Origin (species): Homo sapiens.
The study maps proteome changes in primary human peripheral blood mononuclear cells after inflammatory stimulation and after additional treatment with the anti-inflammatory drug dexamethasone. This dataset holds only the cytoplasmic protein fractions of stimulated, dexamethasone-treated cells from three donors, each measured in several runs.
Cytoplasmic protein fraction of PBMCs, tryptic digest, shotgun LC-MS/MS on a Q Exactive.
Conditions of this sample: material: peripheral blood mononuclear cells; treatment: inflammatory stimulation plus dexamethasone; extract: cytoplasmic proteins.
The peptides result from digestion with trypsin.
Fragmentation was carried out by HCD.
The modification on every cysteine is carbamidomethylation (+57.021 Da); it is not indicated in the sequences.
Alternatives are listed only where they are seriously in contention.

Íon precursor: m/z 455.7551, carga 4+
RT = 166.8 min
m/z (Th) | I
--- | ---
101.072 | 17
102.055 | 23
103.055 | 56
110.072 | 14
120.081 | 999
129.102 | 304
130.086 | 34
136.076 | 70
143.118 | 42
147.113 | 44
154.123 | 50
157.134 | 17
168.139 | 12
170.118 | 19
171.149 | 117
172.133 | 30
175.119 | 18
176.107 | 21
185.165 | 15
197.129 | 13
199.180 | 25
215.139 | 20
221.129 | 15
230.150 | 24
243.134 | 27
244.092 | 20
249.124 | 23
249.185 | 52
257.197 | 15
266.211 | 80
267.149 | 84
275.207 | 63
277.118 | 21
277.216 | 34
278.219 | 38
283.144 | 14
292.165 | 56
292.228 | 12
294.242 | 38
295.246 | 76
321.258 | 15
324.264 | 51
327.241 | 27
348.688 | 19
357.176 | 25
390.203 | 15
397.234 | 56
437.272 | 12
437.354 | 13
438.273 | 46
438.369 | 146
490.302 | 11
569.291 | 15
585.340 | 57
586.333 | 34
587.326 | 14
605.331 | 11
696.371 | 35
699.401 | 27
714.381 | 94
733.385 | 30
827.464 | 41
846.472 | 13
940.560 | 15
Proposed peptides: {"FFTKLDQLIEFYKK": "99%"}
Modifications: none
Measured neutral mass: 1818.991 Da
Interpreted peaks:
147.113,y1
275.207,y2
438.273,y3
585.340,y4
714.381,y5
827.464,y6
940.560,y7
129.102,y1-18
130.086,y1-17
257.197,y2-18
696.371,y5-18
348.688,y5-18^2
267.149,a2
215.139,internal-IE-28
221.129,internal-FT-28
230.150,internal-TK
243.134,internal-IE
244.092,internal-DQ
249.124,internal-FT
277.118,internal-EF
292.165,internal-YK
357.176,internal-LDQ
390.203,internal-IEF
490.302,internal-FTKL
101.072,immonium Q
102.055,immonium E
120.081,immonium F
136.076,immonium Y